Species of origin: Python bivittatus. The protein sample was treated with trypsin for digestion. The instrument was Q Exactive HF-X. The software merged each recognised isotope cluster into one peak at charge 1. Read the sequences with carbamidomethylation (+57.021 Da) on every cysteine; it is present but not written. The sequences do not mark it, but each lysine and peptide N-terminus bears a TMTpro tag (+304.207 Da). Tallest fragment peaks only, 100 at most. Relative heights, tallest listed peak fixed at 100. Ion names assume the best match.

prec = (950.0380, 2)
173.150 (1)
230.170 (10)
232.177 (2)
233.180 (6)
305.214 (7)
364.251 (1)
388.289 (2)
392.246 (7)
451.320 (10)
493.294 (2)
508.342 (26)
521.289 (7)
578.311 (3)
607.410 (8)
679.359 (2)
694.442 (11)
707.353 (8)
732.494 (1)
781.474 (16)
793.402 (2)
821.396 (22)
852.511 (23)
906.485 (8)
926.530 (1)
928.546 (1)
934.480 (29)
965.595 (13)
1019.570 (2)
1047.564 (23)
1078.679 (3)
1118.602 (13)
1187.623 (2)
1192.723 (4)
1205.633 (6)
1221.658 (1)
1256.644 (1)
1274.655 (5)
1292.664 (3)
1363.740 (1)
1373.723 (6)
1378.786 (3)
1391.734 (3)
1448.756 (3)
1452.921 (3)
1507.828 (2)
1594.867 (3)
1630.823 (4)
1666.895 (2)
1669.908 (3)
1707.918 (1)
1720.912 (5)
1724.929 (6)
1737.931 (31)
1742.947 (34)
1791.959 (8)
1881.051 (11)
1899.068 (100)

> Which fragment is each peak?
451.32: y1 +K, 508.34: y2 +G, 607.41: y3 +V, 694.44: y4 +S, 781.47: y5 +S, 852.51: y6 +A, 965.60: y7 +I, 1078.68: y8 +I, 1192.72: y9 +N, 1378.79: y11 +GE, 1507.83: y12 +E, 392.25: b1 +S, 521.29: b2 +E, 578.31: b3 +G, 707.35: b4 +E, 821.40: b5 +N, 934.48: b6 +I, 1047.56: b7 +I, 1118.60: b8 +A, 1205.63: b9 +S, 1292.66: b10 +S, 1391.73: b11 +V, 1448.76: b12 +G, 1187.62: b9-H2O, 1274.66: b10-H2O, 1373.72: b11-H2O, 364.25: a1, 493.29: a2, 679.36: a4, 793.40: a5, 906.49: a6, 1019.57: a7, 1363.74: a11, 1899.07: prec, 305.21: whole tag

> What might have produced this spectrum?
SEGENIIASSVGK (0.99)

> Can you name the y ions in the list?
y1, y2, y3, y4, y5, y6, y7, y8, y9, y11 and y12.

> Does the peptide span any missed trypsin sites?
Count: 0.

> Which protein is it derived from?
Coatomer subunit delta (ARCN1, A0A9F2KUM3), residues 221 to 233.

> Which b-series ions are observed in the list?
b1, b2, b3, b4, b5, b6, b7, b8, b9, b10, b11 and b12.